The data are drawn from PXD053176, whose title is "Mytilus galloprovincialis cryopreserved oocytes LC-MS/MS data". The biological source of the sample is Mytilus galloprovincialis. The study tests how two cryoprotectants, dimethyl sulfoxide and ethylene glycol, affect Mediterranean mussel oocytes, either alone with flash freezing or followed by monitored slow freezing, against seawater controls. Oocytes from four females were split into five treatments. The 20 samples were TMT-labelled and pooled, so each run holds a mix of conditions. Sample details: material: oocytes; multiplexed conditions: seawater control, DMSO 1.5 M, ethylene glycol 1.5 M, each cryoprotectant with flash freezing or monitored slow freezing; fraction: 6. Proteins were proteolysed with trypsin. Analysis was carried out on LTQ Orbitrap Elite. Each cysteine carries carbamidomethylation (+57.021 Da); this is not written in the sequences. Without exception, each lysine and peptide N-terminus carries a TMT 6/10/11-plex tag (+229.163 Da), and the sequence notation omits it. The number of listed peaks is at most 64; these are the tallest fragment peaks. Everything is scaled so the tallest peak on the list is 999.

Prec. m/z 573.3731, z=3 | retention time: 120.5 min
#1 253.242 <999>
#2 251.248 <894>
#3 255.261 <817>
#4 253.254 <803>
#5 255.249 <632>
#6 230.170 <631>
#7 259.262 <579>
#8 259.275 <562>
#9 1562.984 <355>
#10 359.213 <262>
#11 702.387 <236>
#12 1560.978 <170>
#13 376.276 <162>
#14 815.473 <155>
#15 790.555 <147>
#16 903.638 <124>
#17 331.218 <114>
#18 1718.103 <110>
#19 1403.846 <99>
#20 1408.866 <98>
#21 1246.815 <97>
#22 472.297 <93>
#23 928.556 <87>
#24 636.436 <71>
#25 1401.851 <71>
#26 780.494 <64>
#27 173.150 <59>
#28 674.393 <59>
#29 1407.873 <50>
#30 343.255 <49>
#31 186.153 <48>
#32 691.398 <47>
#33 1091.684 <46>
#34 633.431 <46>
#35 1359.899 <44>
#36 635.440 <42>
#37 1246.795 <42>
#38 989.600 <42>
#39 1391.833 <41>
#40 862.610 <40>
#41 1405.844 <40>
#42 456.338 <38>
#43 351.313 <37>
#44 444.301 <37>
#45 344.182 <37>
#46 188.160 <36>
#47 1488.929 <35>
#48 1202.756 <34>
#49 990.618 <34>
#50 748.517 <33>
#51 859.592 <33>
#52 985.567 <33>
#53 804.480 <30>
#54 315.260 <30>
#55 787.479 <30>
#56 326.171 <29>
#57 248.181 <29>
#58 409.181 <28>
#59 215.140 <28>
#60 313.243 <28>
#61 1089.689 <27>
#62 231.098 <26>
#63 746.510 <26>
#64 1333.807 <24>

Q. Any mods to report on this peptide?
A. Negative.

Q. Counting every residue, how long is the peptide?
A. Number of residues: 9.

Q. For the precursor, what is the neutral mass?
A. The expression (m/z − 1.00728) × 3 evaluates to 1717.097 Da.

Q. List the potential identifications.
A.
  EITELLGKK: very high

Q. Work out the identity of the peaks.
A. y1 +K = 376.276; y3 +GK = 790.555; y4 +L = 903.638; y7 +TEL = 1246.815; y8 +I = 1359.899; b1 +E = 359.213; b2 +I = 472.297; b4 +TE = 702.387; b5 +L = 815.473; b6 +L = 928.556; a1 = 331.218; a2 = 444.301; a4 = 674.393; a5 = 787.479; precursor = 1718.103; tag ion = 230.170

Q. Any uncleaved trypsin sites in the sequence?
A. 1 in total, after K8.